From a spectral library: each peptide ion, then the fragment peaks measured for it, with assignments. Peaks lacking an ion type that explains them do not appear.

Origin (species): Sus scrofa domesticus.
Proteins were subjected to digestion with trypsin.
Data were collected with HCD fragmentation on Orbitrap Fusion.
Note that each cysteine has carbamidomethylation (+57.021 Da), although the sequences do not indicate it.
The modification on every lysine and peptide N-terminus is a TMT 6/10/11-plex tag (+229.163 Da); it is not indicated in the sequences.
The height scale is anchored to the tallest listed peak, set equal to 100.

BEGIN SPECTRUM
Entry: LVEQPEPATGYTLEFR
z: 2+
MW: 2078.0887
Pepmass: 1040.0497
peak_mz=120.081 y=3 assignment=imm(F)
peak_mz=136.075 y=5 assignment=imm(Y)
peak_mz=158.092 y=6 assignment=y1-NH3
peak_mz=175.119 y=18 assignment=y1
peak_mz=227.102 y=4 assignment=internal PE
peak_mz=230.170 y=100 assignment=whole tag
peak_mz=270.144 y=4 assignment=internal PAT
peak_mz=305.160 y=6 assignment=y2-NH3
peak_mz=315.259 y=29 assignment=a1
peak_mz=322.187 y=25 assignment=y2
peak_mz=343.254 y=69 assignment=b1
peak_mz=414.327 y=11 assignment=a2
peak_mz=442.322 y=40 assignment=b2
peak_mz=543.370 y=10 assignment=a3
peak_mz=571.365 y=56 assignment=b3
peak_mz=671.427 y=17 assignment=a4
peak_mz=699.423 y=47 assignment=b4
peak_mz=860.418 y=6 assignment=y15-NH3^2+
peak_mz=885.445 y=6 assignment=y7
peak_mz=897.521 y=6 assignment=a6
peak_mz=925.517 y=21 assignment=b6
peak_mz=986.491 y=4 assignment=y8
peak_mz=1031.534 y=12 assignment=precursor-NH3^2+
peak_mz=1154.581 y=23 assignment=y10
peak_mz=1380.675 y=23 assignment=y12
END SPECTRUM
Certainty: 99%

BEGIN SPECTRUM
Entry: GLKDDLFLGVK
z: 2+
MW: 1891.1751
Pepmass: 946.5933
peak_mz=120.081 y=4 assignment=imm(F)
peak_mz=230.170 y=100 assignment=whole tag
peak_mz=287.191 y=6 assignment=b1
peak_mz=372.281 y=5 assignment=a2
peak_mz=376.275 y=67 assignment=y1
peak_mz=400.276 y=6 assignment=b2
peak_mz=475.344 y=8 assignment=y2
peak_mz=494.296 y=4 assignment=b5^2+
peak_mz=532.366 y=27 assignment=y3
peak_mz=624.373 y=5 assignment=b7^2+
peak_mz=645.449 y=14 assignment=y4
peak_mz=709.425 y=6 assignment=b9^2+
peak_mz=709.925 y=9 assignment=b9^2+ 13C
peak_mz=757.533 y=6 assignment=b3
peak_mz=792.517 y=6 assignment=y5
peak_mz=872.558 y=26 assignment=b4
peak_mz=905.599 y=16 assignment=y6
peak_mz=938.089 y=6 assignment=precursor-NH3^2+
peak_mz=987.587 y=31 assignment=b5
peak_mz=1020.628 y=10 assignment=y7
peak_mz=1100.668 y=5 assignment=b6
peak_mz=1247.733 y=11 assignment=b7
peak_mz=1360.815 y=7 assignment=b8
peak_mz=1417.849 y=5 assignment=b9
END SPECTRUM
Certainty: 99%

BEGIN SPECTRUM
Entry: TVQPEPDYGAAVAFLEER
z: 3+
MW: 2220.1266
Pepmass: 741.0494
peak_mz=120.081 y=21 assignment=imm(F)
peak_mz=136.076 y=34 assignment=imm(Y)
peak_mz=175.119 y=30 assignment=y1
peak_mz=230.170 y=80 assignment=whole tag
peak_mz=304.162 y=16 assignment=y2
peak_mz=331.216 y=21 assignment=b1
peak_mz=430.286 y=40 assignment=b2
peak_mz=433.171 y=11 assignment=internal PDYG
peak_mz=558.345 y=100 assignment=b3
peak_mz=604.314 y=17 assignment=y11-H2O^2+
peak_mz=675.350 y=51 assignment=y5-H2O
peak_mz=693.357 y=19 assignment=y5
peak_mz=756.446 y=15 assignment=a5
peak_mz=764.393 y=41 assignment=y6
peak_mz=784.440 y=65 assignment=b5
peak_mz=863.461 y=23 assignment=y7
peak_mz=934.498 y=20 assignment=y8
peak_mz=996.519 y=19 assignment=b7
peak_mz=1062.558 y=25 assignment=y10
peak_mz=1225.619 y=9 assignment=y11
END SPECTRUM
Certainty: 99%